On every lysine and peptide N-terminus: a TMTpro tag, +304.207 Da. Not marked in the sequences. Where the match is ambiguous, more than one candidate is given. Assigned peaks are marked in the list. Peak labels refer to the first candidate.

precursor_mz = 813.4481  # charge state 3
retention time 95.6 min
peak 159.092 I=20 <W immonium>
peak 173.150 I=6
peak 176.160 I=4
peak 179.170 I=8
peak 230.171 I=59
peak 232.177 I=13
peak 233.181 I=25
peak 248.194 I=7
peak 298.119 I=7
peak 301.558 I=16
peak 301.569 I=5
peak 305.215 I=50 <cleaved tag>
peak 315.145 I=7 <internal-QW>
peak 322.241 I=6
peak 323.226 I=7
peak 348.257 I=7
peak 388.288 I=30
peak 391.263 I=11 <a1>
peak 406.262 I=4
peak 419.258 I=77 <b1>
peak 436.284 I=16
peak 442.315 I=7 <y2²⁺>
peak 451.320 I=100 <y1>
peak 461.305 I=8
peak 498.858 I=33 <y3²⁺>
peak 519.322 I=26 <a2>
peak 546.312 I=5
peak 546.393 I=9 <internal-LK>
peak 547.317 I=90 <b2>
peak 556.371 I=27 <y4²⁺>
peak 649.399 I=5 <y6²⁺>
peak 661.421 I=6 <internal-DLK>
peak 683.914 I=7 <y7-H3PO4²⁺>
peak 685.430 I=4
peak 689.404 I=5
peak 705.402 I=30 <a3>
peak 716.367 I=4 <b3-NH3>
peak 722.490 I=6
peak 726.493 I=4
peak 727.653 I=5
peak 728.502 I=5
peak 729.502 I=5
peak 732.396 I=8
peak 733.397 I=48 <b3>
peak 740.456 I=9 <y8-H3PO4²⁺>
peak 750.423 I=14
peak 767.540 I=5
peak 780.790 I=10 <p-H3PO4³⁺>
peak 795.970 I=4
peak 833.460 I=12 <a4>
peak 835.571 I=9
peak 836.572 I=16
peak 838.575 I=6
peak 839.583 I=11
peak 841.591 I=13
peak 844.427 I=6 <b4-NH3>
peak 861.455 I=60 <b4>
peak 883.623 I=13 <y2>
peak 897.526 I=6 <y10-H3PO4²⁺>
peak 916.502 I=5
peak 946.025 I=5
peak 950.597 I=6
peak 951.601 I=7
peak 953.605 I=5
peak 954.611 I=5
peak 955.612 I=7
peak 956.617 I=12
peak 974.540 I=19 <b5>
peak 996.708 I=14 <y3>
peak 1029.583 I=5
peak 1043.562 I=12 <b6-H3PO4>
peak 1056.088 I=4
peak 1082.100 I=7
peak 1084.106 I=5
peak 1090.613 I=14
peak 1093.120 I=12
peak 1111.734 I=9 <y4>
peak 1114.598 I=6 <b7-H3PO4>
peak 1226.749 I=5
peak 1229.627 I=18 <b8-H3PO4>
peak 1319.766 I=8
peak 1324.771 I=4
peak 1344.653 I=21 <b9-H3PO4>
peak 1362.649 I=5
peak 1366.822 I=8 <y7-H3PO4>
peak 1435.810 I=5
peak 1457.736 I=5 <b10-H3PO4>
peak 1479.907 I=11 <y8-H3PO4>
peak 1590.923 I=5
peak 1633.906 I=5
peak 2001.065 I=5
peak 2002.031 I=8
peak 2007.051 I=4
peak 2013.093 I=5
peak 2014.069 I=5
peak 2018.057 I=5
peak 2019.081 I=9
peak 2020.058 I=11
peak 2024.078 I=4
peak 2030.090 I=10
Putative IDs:
  NQWQLS[+79.9663]ADDLKK: firm, 99%
Mods: phosphorylation on S6
Theoretical neutral mass: 2437.3188 Da
Mass error: +1.5 ppm
Intensity explained: 59%
Cleavages seen: 10 of 11
Source protein: 2',3'-cyclic-nucleotide 3'-phosphodiesterase (Cnp, P16330)
Residues: 164-175
Species: Mus musculus
Stretches of unproven order: A7-D8

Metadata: This one is from Mus musculus. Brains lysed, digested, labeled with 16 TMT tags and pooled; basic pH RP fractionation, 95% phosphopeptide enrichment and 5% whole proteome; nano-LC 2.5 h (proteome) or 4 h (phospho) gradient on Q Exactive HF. The sample: material: brain. Peptides were produced with trypsin as the protease. How were the spectra acquired? On Q Exactive HF, using HCD.